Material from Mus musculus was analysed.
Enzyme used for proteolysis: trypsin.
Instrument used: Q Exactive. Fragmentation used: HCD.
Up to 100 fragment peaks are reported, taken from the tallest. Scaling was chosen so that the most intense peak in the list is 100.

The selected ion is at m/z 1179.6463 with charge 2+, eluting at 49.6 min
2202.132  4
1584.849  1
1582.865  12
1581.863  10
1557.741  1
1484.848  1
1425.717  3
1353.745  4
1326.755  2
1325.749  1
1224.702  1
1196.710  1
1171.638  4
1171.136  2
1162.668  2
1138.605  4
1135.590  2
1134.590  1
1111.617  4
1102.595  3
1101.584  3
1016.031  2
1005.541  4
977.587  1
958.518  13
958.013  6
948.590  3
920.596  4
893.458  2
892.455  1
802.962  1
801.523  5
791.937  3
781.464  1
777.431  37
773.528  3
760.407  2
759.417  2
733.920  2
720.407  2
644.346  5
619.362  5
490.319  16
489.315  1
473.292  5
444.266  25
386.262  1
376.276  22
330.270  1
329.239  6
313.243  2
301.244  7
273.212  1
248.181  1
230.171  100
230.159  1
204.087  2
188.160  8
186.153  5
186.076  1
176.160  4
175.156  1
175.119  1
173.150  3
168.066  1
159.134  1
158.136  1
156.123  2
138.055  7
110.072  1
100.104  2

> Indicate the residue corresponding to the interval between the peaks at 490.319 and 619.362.
Spacing 129.043 -> glutamate (E), residue mass 129.043.

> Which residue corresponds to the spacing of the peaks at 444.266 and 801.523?
With a residue mass of 357.258, lysine (K) with a TMT 6/10/11-plex tag matches the gap of 357.257.

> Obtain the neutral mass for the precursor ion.
The neutral mass is 2357.278 Da, from (m/z − 1.00728) × 2.

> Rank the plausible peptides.
[TMT6plex]-VDK[TMT6plex]FM[Dioxidation]IELDGTENK[TMT6plex] (90%)

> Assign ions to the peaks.
tag ion 230.171; a(1)+ 301.244; b(1)+ 329.239; y(1)+ 376.276; b(2)+ 444.266; y(2)-NH3+ 473.292; y(2)+ 490.319; y(3)+ 619.362; y(4)+ 720.407; b(8)++ 733.920; y(5)-H2O+ 759.417; y(5)-NH3+ 760.407; a(3)+ 773.528; y(5)+ 777.431; b(3)+ 801.523; y(6)+ 892.455; a(4)+ 920.596; b(4)+ 948.590; y(12)++ 958.013; y(12)++ M+1 958.518; y(7)+ 1005.541; b(5)+ 1111.617; y(8)+ 1134.590; y(8)+ M+1 1135.590; precursor-NH3++ 1171.136; precursor-NH3++ M+1 1171.638; a(6)+ 1196.710; b(6)+ 1224.702; a(7)+ 1325.749; a(7)+ M+1 1326.755; b(7)+ 1353.745; b(9)+ 1581.863; b(9)+ M+1 1582.865

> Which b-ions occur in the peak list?
b1, b2, b3, b4, b5, b6, b7, b8 and b9.

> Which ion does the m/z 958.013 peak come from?
m/z 958.013 = y(12)++; the last 12 residues (KFMIELDGTENK), charge 2+.